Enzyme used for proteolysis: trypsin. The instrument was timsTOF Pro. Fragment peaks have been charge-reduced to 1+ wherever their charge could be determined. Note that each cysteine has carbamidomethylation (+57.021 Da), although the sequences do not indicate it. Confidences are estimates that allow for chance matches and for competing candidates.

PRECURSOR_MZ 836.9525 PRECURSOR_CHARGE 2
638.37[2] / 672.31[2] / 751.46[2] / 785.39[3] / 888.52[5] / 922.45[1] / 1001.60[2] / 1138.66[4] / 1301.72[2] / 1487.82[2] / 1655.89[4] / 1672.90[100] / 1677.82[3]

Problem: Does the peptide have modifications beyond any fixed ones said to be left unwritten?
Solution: No, none to report.

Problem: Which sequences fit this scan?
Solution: GQSVYHIHLHVLGGR
Probability correct: 0.99

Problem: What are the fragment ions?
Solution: [(638.37, "y6"), (751.46, "y7"), (888.52, "y8"), (1001.60, "y9"), (1138.66, "y10"), (1301.72, "y11"), (1487.82, "y13"), (672.31, "b6"), (785.39, "b7"), (922.45, "b8"), (1672.90, "prec")]

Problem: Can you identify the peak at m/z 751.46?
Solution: It is y7 at m/z 751.46: the last 7 residues (LHVLGGR), charge 1+.